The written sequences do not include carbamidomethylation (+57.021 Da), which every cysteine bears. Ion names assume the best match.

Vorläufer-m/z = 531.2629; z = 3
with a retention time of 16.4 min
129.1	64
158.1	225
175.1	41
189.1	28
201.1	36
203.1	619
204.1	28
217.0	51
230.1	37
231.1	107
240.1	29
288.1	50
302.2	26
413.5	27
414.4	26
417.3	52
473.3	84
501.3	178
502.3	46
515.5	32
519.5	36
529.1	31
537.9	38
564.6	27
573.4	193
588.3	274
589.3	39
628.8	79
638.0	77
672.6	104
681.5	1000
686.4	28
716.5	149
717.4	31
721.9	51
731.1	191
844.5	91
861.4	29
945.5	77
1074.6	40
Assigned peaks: 175.1 [y1 +R] | 501.3 [y4 +PTQ] | 588.3 [y5 +S] | 716.5 [y6 +K] | 844.5 [y7 +Q] | 945.5 [y8 +T] | 473.3 [y8^2+] | 1074.6 [y9 +E] | 573.4 [y10^2+ +A] | 638.0 [y11^2+ +E] | 681.5 [y12^2+ +S] | 731.1 [y13^2+ +V] | 231.1 [b2 +MV] | 158.1 [y1-NH3] | 628.8 [y11-H2O^2+] | 672.6 [y12-H2O^2+] | 721.9 [y13-H2O^2+] | 203.1 [a2] | 502.3 [y4 M+1] | 589.3 [y5 M+1] | 717.4 [y6 M+1]
Suggested sequence: MVSEAETQKSPTQR
P(correct): 0.99
Modified residues: none; Error: -0.2 ppm; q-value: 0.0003; Precursor neutral mass: 1590.767 Da; Order not fixed by the main ion series: P11-Q13

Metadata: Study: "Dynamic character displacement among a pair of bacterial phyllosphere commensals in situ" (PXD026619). Organisms in this study: Rhizobium sp. Leaf68 and Sphingomonas sp. Leaf257. Enzymatic digestion was performed using trypsin. Data were collected with HCD fragmentation on Orbitrap Fusion. Fragments were measured at unit resolution, so match them within 0.5 m/z.